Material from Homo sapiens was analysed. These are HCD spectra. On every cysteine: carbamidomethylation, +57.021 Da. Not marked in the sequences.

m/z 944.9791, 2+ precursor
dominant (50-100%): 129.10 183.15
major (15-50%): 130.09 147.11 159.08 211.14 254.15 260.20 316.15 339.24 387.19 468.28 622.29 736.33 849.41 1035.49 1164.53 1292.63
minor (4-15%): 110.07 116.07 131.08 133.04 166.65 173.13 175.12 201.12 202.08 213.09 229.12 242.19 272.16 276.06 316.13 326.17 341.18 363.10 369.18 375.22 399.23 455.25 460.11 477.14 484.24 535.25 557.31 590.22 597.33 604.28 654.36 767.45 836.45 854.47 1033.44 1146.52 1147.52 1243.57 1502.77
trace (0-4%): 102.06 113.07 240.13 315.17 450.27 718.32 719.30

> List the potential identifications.
ASLDPIKEWLNSCDLK
Chance of being right: 0.99

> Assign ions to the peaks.
y1-H2O = 129.10, int PI-CO = 183.15, y2 = 260.20, y1 = 147.11, y9 = 1164.53, y8 = 1035.49, y1-NH3 = 130.09, b3-H2O = 254.15, b4 = 387.19, b2 = 159.08, y5 = 622.29, y6 = 736.33, y10 = 1292.63, int PI = 211.14, y7 = 849.41, int PIK = 339.24, int SLD = 316.15, int PIKE = 468.28, y4 = 535.25, int LD = 229.12, a2 = 131.08, b5 = 484.24, y12 = 1502.77, y3 = 375.22, int SCD = 363.10, b8 = 854.47, int SL-CO = 173.13, y2-H2O = 242.19, int NSCD = 477.14, int LDP = 326.17, int PIKEWL = 767.45, b6 = 597.33, y9-H2O+i = 1147.52, y9-H2O = 1146.52, int PIKEW = 654.36, b4-H2O = 369.18, imm. C(cam) = 133.04, int SL = 201.12, int DP = 213.09, int IKEW = 557.31, b3 = 272.16, b8-H2O = 836.45, int EW = 316.13, int CD = 276.06, int NS = 202.08, y5-H2O = 604.28, y6-NH3 = 719.30, int LNS = 315.17, imm. E = 102.06, y6-H2O = 718.32

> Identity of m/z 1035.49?
The ion at m/z 1035.49 is y8, corresponding to the last 8 residues (WLNSCDLK), charge 1+.